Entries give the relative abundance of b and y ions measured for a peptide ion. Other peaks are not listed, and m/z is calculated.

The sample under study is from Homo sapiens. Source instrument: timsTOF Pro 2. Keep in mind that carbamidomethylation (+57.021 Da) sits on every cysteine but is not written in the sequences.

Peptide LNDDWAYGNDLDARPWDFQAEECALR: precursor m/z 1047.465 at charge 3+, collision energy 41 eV
343.1612 | 59 = b3; 458.1881 | 48 = b4; 519.2708 | 32 = y4; 644.2675 | 38 = b5;
648.3134 | 36 = y5; 715.3046 | 96 = b6; 761.3432 | 78 = y12++; 777.3560 | 56 = y6;
839.3937 | 40 = y13++; 874.9123 | 78 = y14++; 878.3679 | 63 = b7; 932.4258 | 60 = y15++;
976.4517 | 34 = y8; 1049.4323 | 47 = b9; 1082.9716 | 60 = b18++; 1103.5027 | 33 = y18++;
1132.0134 | 38 = y19++; 1213.5452 | 51 = y20++; 1249.0637 | 100 = y21++; 1342.1034 | 25 = y22++;
1399.6168 | 65 = y23++

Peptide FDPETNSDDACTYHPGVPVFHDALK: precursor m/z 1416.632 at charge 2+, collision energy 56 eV
331.2340 | 79 = y3; 446.2609 | 100 = y4; 489.1980 | 9 = b4; 583.3198 | 65 = y5;
730.3882 | 36 = y6; 829.4567 | 77 = y7; 906.3476 | 42 = b8; 926.5094 | 84 = y8;
1021.3745 | 25 = b9; 1179.6521 | 33 = y11; 1316.7109 | 37 = y12

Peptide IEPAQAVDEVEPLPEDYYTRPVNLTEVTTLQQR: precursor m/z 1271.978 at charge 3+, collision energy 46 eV
539.2824 | 51 = b5; 610.3195 | 100 = b6; 709.3879 | 61 = b7; 1052.5259 | 77 = b10;
1181.5685 | 70 = b11; 1212.1136 | 64 = y20++; 1268.6558 | 62 = y21++; 1317.1821 | 95 = y22++;
1381.7034 | 45 = y23++; 1553.2723 | 64 = y26++

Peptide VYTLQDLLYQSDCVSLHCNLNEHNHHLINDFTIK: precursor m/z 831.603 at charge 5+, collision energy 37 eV
263.1390 | 35 = b2; 361.2445 | 37 = y3; 508.3130 | 100 = y4; 605.3293 | 25 = b5;
619.3380 | 48 = y10++; 676.3595 | 33 = y11++; 720.3563 | 14 = b6; 737.3828 | 31 = y6;
744.8890 | 26 = y12++; 833.4404 | 34 = b7; 850.4669 | 39 = y7; 866.4317 | 23 = y14++;
946.5244 | 25 = b8; 963.5510 | 27 = y8; 1060.0105 | 51 = y17++; 1100.6099 | 33 = y9;
1128.5400 | 41 = y18++; 1185.0820 | 35 = y19++; 1228.5980 | 29 = y20++; 1459.1658 | 29 = b24++

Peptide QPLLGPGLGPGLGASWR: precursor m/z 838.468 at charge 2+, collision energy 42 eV
339.2027 | 41 = b3; 448.2303 | 83 = y3; 452.2867 | 87 = b4; 509.3082 | 53 = b5;
519.2674 | 76 = y4; 576.2889 | 86 = y5; 606.3610 | 75 = b6; 746.3944 | 56 = y7;
776.4665 | 52 = b8; 843.4471 | 75 = y8; 900.4686 | 89 = y9; 1013.5527 | 98 = y10;
1167.6270 | 84 = y12; 1224.6484 | 100 = y13; 1337.7324 | 97 = y14

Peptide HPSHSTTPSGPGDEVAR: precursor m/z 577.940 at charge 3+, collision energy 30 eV
324.1484 | 58 = b6++; 372.1878 | 5 = y7++; 474.2671 | 100 = y4; 492.7409 | 70 = y10++;
546.2419 | 29 = b5; 589.2940 | 17 = y5; 646.3155 | 71 = y6; 647.2896 | 39 = b6;
743.3682 | 50 = y7; 748.3373 | 61 = b7; 749.3500 | 34 = y15++; 800.3897 | 56 = y8;
887.4218 | 90 = y9; 932.4221 | 35 = b9; 984.4745 | 36 = y10; 989.4435 | 42 = b10

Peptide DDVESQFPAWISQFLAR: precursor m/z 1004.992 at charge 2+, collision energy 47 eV
459.1722 | 100 = b4; 546.2042 | 43 = b5; 674.2628 | 52 = b6; 721.3992 | 84 = y6;
821.3312 | 43 = b7; 834.4832 | 21 = y7; 1020.5625 | 67 = y8; 1091.5996 | 77 = y9;
1188.6525 | 41 = y10; 1679.8540 | 25 = y14

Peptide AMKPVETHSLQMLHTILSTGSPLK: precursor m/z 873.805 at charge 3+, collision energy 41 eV
331.1798 | 47 = b3; 357.2496 | 31 = y3; 428.2326 | 30 = b4; 444.2816 | 50 = y4;
447.7287 | 100 = b8++; 611.8161 | 96 = b11++; 633.8745 | 47 = y12++; 656.3436 | 63 = b6;
677.3363 | 87 = b12++; 689.3828 | 20 = y7; 733.8784 | 51 = b13++; 802.4078 | 54 = b14++;
802.4669 | 49 = y8; 819.9660 | 37 = y15++; 852.9316 | 46 = b15++; 863.4820 | 91 = y16++;
894.4502 | 56 = b8; 915.5510 | 39 = y9; 966.0157 | 72 = b17++; 1009.5317 | 64 = b18++;
1016.5986 | 28 = y10; 1047.0566 | 64 = y19++; 1088.5663 | 53 = b20++; 1096.5908 | 8 = y20++;
1145.1172 | 72 = y21++; 1153.6576 | 33 = y11; 1209.1647 | 77 = y22++; 1237.1508 | 66 = b23++;
1266.7416 | 41 = y12; 1353.6654 | 37 = b12

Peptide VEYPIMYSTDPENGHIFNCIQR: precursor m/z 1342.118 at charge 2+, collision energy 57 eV
229.1183 | 100 = b2; 303.1775 | 86 = y2; 489.2344 | 32 = b4; 576.2922 | 44 = y4;
602.3184 | 30 = b5; 733.3589 | 37 = b6; 837.4036 | 60 = y6; 896.4222 | 79 = b7;
950.4877 | 40 = y7; 983.4543 | 16 = b8; 1199.5289 | 59 = b10; 1258.6110 | 54 = y10

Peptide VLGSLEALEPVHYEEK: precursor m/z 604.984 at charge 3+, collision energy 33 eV
357.2133 | 46 = b4; 451.2243 | 63 = y7++; 568.2613 | 56 = y4; 599.3399 | 32 = b6;
607.8062 | 50 = y10++; 623.3455 | 48 = b12++; 672.3275 | 77 = y11++; 705.3203 | 44 = y5;
800.8963 | 100 = y14++; 804.3887 | 42 = y6; 901.4414 | 98 = y7; 1030.4840 | 35 = y8;
1143.5681 | 36 = y9; 1214.6052 | 25 = y10; 1343.6478 | 46 = y11

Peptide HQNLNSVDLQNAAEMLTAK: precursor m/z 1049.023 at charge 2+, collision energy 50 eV
319.1976 | 39 = y3; 380.1677 | 64 = b3; 432.2816 | 49 = y4; 493.2518 | 72 = b4;
563.3221 | 59 = y5; 607.2947 | 66 = b5; 692.3647 | 87 = y6; 694.3267 | 27 = b6;
763.4019 | 57 = y7; 793.3951 | 37 = b7; 834.4390 | 43 = y8; 908.4221 | 22 = b8;
948.4819 | 42 = y9; 1021.5061 | 74 = b9; 1149.5647 | 100 = b10; 1189.6245 | 47 = y11;
1304.6515 | 27 = y12; 1665.7649 | 54 = b15

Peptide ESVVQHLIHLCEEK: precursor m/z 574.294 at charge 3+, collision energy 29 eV
408.1895 | 79 = y6++; 565.2286 | 59 = y4; 589.8030 | 98 = y9++; 653.8323 | 71 = y10++;
678.3127 | 57 = y5; 703.3665 | 100 = y11++; 752.9007 | 71 = y12++; 796.4167 | 61 = y13++;
815.3716 | 65 = y6; 906.5043 | 81 = b8; 928.4557 | 77 = y7; 1041.5398 | 42 = y8;
1178.5986 | 35 = y9

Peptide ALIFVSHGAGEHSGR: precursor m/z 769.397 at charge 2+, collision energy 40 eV
298.2125 | 59 = b3; 445.2809 | 32 = b4; 456.2314 | 22 = y4; 544.3494 | 23 = b5;
585.2739 | 26 = y5; 631.3813 | 2 = b6; 642.2954 | 20 = y6; 713.3325 | 33 = y7;
768.4403 | 22 = b7; 770.3540 | 100 = y8; 825.4617 | 35 = b8; 896.4988 | 23 = b9;
907.4129 | 64 = y9; 953.5203 | 20 = b10; 994.4449 | 45 = y10; 1082.5629 | 44 = b11;
1093.5133 | 32 = y11; 1219.6218 | 16 = b12; 1240.5818 | 33 = y12; 1353.6658 | 25 = y13

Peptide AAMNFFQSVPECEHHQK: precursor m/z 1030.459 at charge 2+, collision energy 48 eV
412.2303 | 69 = y3; 535.2333 | 47 = b5; 549.2892 | 57 = y4; 678.3318 | 30 = y5;
810.3604 | 52 = b7; 838.3624 | 5 = y6; 996.4608 | 52 = b9; 1064.4578 | 62 = y8;
1163.5262 | 60 = y9; 1250.5582 | 50 = y10; 1378.6168 | 100 = y11